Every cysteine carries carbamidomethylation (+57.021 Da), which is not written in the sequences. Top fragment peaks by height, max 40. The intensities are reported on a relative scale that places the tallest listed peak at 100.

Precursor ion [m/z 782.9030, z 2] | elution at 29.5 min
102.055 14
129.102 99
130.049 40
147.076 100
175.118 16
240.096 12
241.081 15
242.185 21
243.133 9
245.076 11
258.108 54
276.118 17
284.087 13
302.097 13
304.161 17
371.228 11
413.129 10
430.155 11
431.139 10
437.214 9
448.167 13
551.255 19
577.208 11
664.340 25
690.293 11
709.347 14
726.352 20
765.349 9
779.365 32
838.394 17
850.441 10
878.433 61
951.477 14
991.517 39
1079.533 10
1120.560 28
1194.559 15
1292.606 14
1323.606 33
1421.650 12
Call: LKEDQLEYLEER [0.90]
Modifications: none
Molecular formula: C68H109N17O25
Calculated monoisotopic mass: 1563.7781 Da
Intensity explained: 22%
Cleavages seen: 9 of 11
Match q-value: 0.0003
Order not shown by the fragments: Y8-E10
Annotation: {"imm(E)": 102.055, "y1": 175.118, "b2": 242.185, "y2": 304.161, "b3": 371.228, "y5": 709.347, "y11(2+)": 726.352, "y6": 838.394, "y7": 951.477, "y8": 1079.533, "y9": 1194.559, "y10": 1323.606}

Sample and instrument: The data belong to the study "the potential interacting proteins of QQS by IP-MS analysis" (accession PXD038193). The sample originates from Arabidopsis thaliana. Proteolysis: trypsin. Setup: LTQ, HCD.